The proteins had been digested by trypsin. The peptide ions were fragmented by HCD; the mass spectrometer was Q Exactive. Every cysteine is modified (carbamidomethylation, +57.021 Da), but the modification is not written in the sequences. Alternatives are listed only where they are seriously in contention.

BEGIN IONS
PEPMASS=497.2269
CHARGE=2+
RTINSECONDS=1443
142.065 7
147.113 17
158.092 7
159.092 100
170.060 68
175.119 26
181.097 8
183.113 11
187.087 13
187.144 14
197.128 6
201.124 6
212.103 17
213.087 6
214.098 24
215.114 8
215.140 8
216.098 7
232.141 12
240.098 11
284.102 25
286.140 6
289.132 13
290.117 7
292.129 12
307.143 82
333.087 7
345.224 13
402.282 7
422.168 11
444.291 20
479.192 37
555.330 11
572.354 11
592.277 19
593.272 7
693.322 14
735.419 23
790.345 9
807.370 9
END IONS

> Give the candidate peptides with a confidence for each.
WNTLGDCK
Conf.: 99%

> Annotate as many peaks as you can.
y1	147.113
imm. W	159.092
internal-TL-CO	187.144
internal-TL-H2O	197.128
internal-TL	215.140
internal-NT	216.098
y4^2+	240.098
b2-NH3	284.102
internal-LGD	286.140
y2-H2O	289.132
y2-NH3	290.117
y2	307.143
internal-GDC	333.087
y3	422.168
y4	479.192
y5	592.277
y6	693.322
y7-NH3	790.345
y7	807.370

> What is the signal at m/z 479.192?
The ion y4 gives the peak at m/z 479.192; it corresponds to the last 4 residues (GDCK), charge 1+.

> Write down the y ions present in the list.
y1, y2, y3, y4, y5, y6 and y7.